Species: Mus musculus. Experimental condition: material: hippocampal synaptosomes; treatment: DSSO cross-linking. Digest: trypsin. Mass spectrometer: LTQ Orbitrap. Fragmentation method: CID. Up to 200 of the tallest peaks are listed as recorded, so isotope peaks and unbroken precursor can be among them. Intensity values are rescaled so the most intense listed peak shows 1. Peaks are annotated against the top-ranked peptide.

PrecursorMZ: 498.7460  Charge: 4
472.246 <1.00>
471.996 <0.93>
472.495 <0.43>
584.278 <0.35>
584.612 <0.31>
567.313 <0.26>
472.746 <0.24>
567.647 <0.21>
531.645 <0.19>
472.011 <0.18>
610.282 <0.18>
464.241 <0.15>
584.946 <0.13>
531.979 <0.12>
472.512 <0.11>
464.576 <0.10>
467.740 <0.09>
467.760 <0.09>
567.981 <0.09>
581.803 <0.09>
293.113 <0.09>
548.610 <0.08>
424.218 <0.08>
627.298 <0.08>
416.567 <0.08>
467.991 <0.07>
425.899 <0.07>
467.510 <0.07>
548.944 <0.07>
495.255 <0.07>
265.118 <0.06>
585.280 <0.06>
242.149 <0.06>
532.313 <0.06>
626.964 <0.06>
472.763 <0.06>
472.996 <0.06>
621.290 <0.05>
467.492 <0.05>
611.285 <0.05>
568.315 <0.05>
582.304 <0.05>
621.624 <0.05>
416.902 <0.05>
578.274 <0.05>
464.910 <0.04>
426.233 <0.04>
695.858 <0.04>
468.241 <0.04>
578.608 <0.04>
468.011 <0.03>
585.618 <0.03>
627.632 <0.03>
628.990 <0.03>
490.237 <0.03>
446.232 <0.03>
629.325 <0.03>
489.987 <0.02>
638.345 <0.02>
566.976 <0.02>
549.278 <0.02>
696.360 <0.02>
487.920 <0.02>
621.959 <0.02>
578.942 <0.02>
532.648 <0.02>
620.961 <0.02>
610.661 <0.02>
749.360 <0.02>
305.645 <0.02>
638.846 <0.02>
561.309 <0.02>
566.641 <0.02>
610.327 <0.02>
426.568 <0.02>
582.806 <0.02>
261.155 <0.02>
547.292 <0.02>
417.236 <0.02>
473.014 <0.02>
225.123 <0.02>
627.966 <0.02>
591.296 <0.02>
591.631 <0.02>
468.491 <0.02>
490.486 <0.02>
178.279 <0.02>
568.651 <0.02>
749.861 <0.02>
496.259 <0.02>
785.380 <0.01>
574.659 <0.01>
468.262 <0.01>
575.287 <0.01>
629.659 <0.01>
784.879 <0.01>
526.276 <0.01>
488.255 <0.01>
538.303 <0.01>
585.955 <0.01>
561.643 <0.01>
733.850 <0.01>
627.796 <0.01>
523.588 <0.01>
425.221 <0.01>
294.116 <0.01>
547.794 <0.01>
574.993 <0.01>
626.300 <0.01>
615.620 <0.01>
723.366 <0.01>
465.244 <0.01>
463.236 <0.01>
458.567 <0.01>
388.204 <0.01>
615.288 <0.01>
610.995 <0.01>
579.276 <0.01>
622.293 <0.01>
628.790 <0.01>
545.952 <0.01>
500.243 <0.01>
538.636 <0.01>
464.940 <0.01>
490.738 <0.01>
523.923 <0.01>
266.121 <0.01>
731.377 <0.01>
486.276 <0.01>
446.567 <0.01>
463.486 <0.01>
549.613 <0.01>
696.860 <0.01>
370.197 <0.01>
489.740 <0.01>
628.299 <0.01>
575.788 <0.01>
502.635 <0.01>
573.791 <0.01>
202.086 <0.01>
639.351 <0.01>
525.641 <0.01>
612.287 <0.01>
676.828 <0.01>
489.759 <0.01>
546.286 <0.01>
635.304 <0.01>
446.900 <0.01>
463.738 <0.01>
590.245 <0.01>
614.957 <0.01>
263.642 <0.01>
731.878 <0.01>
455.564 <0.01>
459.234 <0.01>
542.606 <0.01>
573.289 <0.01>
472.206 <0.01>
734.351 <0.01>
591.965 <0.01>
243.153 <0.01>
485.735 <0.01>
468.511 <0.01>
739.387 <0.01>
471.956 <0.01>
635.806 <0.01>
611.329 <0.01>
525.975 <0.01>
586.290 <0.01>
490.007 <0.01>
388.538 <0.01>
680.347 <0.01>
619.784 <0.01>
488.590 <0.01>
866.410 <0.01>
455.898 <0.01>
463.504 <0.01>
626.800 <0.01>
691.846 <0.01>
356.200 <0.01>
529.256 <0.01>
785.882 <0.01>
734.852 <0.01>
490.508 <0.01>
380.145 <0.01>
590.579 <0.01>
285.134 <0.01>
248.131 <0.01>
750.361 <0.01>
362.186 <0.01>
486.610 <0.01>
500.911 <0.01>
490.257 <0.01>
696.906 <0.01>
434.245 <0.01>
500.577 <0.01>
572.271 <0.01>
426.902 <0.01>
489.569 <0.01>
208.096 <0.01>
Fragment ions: b2-NH3 at 225.123 | b2 at 242.149 | b2 isotope at 243.153 | y4(2+) at 248.131 | y2 at 261.155 | b4(2+) at 263.642 | y5(2+) at 305.645 | y6(2+) at 362.186 | b6(2+) at 370.197 | y3 at 424.218 | y3 isotope at 425.221 | b7(2+) at 434.245 | y12(3+) at 489.569 | y4 at 495.255 | y4 isotope at 496.259 | b13(3+) at 523.588 | b13(3+) isotope at 523.923 | b4 at 526.276 | y14(3+) at 584.278 | y14(3+) isotope at 584.612 | y14(3+) 2nd isotope at 584.946 | y14(3+) 3rd isotope at 585.280 | y5 at 610.282 | b10-H2O(2+) at 626.300 | b10-H2O(2+) isotope at 626.800 | y15(3+) at 626.964 | y10(2+) at 627.298 | y10(2+) isotope at 627.796 | y10(2+) 2nd isotope at 628.299 | b10(2+) at 635.304 | b10(2+) isotope at 635.806 | y11(2+) at 676.828 | b11(2+) at 691.846 | y6 at 723.366 | y12(2+) at 733.850 | y12(2+) isotope at 734.351 | y12(2+) 2nd isotope at 734.852 | b6 at 739.387 | b12(2+) at 749.360 | b12(2+) isotope at 749.861 | b12(2+) 2nd isotope at 750.361 | b13(2+) at 784.879 | b13(2+) isotope at 785.380 | b13(2+) 2nd isotope at 785.882 | b14(2+) at 866.410
Proposed peptide: LQFHNVKP(ox)EC(cam)LDAYNK (70%)